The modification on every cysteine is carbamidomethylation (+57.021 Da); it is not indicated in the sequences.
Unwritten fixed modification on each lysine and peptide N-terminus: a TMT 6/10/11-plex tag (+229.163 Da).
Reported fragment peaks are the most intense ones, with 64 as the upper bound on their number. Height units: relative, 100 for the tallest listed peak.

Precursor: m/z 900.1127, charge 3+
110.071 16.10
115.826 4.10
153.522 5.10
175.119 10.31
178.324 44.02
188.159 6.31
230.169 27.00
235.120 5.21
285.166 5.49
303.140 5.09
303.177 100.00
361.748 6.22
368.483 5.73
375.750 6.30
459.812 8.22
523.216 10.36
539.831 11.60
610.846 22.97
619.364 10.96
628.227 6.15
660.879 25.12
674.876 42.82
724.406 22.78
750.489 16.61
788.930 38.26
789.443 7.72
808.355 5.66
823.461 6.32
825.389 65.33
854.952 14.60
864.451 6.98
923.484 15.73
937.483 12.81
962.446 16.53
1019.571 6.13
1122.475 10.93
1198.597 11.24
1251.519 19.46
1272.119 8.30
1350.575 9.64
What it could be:
#1 YKPVCNQVECHPYFN[Deamidated]QR [99%]
Theoretical neutral mass: 2697.3198 Da
Precursor error: -1.3 ppm
Explained intensity: 70%
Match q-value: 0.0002
Stretches of unproven order: Y1-K2, P3-N6, P12-N15
Matched peaks: {"110.071": "imm. H", "175.119": "y(1)", "230.169": "cleaved tag", "235.120": "int(HP)", "285.166": "y(2)-H2O", "303.177": "y(2)", "375.750": "b(2)^2+", "523.216": "int(PYFN[Deamidated])", "610.846": "b(6)^2+", "674.876": "b(7)^2+", "724.406": "b(8)^2+", "750.489": "b(2)", "788.930": "b(9)^2+", "808.355": "y(6)-NH3", "825.389": "y(6)", "937.483": "b(11)^2+", "962.446": "y(7)", "1122.475": "y(8)", "1198.597": "b(15)^2+", "1251.519": "y(9)", "1350.575": "y(10)"}

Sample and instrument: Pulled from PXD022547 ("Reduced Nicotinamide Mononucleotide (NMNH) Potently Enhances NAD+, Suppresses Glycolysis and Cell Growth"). Biological source: Homo sapiens. The sample: material: cultured cells. Protease for the digest: trypsin. Precursors were fragmented using HCD; instrument: Orbitrap Fusion Lumos.